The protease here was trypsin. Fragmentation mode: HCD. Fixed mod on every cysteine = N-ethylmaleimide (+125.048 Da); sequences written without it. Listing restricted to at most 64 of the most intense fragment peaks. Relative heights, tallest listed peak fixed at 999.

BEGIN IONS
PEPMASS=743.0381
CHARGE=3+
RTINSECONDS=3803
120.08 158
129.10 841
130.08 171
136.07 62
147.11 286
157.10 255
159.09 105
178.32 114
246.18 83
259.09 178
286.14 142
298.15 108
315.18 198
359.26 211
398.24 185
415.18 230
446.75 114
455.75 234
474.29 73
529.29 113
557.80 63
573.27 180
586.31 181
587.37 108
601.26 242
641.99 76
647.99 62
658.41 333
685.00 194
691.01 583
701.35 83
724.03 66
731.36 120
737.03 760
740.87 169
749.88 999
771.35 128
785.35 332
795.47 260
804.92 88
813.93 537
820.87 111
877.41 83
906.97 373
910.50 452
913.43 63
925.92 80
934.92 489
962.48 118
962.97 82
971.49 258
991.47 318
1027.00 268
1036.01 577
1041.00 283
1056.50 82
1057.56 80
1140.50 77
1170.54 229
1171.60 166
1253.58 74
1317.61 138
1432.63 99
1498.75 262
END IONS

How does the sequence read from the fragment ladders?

Precursor m/z = 743.0381, charge = 3+, neutral mass = 2226.092 Da.

The y series is read from the C-terminus and starts from water plus a proton (19.018):
y1 147.11: +128.09 = K
y2 246.18: +99.07 = V
y3 359.26: +113.08 = L/I
y4 474.29: +115.03 = D
y5 587.37: +113.08 = L/I
y6 658.41: +71.04 = A
y7 795.47: +137.06 = H
y8 910.50: +115.03 = maybe D
y9 1057.56: +147.06 = F
y? 1171.60: +114.04 = maybe N, or G + G
y? 1498.75: +327.15 = an unread stretch
From the last y ion to the whole peptide (MH+): 728.35 = an unread stretch

Reading the b ions from the N-terminus, with a proton (1.007) as the start:
b? 157.10: +156.09 = perhaps R, or G + V (order unknown)
b? 286.14: +129.04 = E
b? 415.18: +129.04 = E
b? 601.26: +186.08 = W
b? 1056.50: +455.24 = an unread stretch
b? 1170.54: +114.04 = maybe N, or G + G
b? 1317.61: +147.07 = F
b? 1432.63: +115.02 = maybe D

Given the precursor mass, the b ion at 601.26 and the y ion at 1498.75 break bonds that are 128.10 apart: K

That gives <gap 156.09>EEWK<gap 327.15><gap 114.04>F<gap 115.02>HALDLVK; these steps do not settle the rest. I and L are not distinguished.

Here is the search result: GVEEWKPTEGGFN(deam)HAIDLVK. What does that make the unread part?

The gap of 156.09 is GV, calculated 156.090.
The gap of 327.15 is PTE, calculated 327.143.
The gap of 114.04 is GG, calculated 114.043.
The gap of 115.02 is N(deam), calculated 115.027.
Peptide mass: 2226.096 Da (calculated).

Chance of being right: 99%
Ions assigned:
- 749.88: y14++
- 129.10: a2+
- 737.03: precursor-H2O+++
- 691.01: y18+++
- 1036.01: y18++
- 813.93: y15++
- 934.92: b17++
- 910.50: y8+
- 906.97: y16++
- 658.41: y6+
- 785.35: b14++
- 991.47: b18++
- 147.11: y1+
- 1041.00: b19++
- 1027.00: y18-H2O++
- 1498.75: y14+
- 795.47: y7+
- 971.49: y17++
- 157.10: b2+
- 601.26: b5+
- 455.75: y8++
- 415.18: b4+
- 1170.54: b11+
- 359.26: y3+
- 315.18: WK internal
- 398.24: y7++
- 586.31: y11++
- 573.27: a5+
- 259.09: EE internal
- 130.08: y1-NH3+
- 740.87: y14-H2O++
- 1171.60: y11+
- 120.08: imm. F
- 286.14: b3+
- 1317.61: b12+
- 962.48: y17-H2O++
- 446.75: y8-H2O++
- 529.29: y9++
- 820.87: b15++
- 587.37: y5+
- 159.09: imm. W
- 1432.63: b13+
- 804.92: y15-H2O++
- 701.35: y13++
- 877.41: b16++
- 246.18: y2+
- 1056.50: b9+
- 962.97: y17-NH3++
- 1057.56: y9+
- 925.92: b17-H2O++
- 474.29: y4+
- 724.03: y19+++
- 557.80: y10++
- 647.99: y17+++